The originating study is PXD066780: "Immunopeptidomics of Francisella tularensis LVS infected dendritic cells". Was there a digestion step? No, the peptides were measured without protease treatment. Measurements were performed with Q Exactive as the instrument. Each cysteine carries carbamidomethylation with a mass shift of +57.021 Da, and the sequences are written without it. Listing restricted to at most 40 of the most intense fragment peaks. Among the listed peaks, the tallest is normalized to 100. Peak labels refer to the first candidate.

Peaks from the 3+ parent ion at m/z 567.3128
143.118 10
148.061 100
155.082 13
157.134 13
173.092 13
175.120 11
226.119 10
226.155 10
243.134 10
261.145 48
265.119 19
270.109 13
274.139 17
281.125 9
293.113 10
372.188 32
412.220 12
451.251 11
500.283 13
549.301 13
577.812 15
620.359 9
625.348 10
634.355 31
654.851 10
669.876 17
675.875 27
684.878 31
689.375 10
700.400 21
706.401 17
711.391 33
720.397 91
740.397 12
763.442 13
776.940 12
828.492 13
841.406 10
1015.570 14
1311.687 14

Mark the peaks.
y1 +E	148.06
y2 +L	261.15
b4	372.19
b5 +K	500.28
b7 +TV	700.40
b8 +K	828.49
b11++ +GPD	549.30
b12++ +G	577.81
b13++ +L	634.36
b14++ +T	684.88
b15++ +A	720.40
b16++ +L	776.94
y2-H2O	243.13
b13-H2O++	625.35
b14-H2O++	675.88
b15-H2O++	711.39
internal-GP	155.08
internal-TA	173.09
internal-GPD	270.11

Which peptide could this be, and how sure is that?
KGADKTVKGPDGLTALE (99%)

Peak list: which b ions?
b4, b5, b7, b8, b11, b12, b13, b14, b15 and b16.

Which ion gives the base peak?
The peak at m/z 148.061 comes from y1, that is, the last residue (E), charge 1+.

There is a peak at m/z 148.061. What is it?
Ion: y1. m/z: 148.061. Corresponds to the last residue (E), charge 1+.